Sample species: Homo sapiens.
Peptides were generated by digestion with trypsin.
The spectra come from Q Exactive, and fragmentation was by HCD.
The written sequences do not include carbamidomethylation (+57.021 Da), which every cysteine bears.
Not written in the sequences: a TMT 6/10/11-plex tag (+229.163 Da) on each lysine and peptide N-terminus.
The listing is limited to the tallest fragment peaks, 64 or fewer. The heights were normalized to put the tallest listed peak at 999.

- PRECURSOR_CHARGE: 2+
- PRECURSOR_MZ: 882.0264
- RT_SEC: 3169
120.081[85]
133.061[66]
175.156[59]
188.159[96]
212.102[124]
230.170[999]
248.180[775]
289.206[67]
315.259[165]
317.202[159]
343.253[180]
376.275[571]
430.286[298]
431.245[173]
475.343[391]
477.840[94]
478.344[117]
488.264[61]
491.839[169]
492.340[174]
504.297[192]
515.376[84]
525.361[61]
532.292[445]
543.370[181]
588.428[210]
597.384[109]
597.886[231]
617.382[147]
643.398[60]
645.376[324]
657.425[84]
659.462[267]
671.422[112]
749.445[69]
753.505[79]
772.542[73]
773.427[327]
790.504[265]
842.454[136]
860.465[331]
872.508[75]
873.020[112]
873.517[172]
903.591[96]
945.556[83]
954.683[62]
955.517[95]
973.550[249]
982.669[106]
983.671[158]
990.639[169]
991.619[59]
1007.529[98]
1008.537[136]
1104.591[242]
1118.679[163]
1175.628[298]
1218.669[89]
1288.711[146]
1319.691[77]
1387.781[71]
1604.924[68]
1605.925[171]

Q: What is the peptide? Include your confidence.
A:
- SNTIQSIMAIVK: 0.99

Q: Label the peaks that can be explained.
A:
* 376.275 = y1
* 475.343 = y2
* 588.428 = y3
* 659.462 = y4
* 790.504 = y5
* 903.591 = y6
* 1118.679 = y8
* 317.202 = b1
* 431.245 = b2
* 532.292 = b3
* 645.376 = b4
* 773.427 = b5
* 860.465 = b6
* 973.550 = b7
* 1104.591 = b8
* 1175.628 = b9
* 1288.711 = b10
* 1387.781 = b11
* 842.454 = b6-H2O
* 289.206 = a1
* 504.297 = a3
* 617.382 = a4
* 945.556 = a7
* 873.020 = prec-H2O^2+
* 873.517 = prec-NH3^2+
* 230.170 = whole tag

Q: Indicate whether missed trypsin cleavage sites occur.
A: No, none.

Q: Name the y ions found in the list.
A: y1, y2, y3, y4, y5, y6 and y8.

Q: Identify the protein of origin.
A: Guanine nucleotide-binding protein G(i) subunit alpha-2 (GNAI2, P04899), residues 75 to 86.

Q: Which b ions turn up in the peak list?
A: b1, b2, b3, b4, b5, b6, b7, b8, b9, b10 and b11.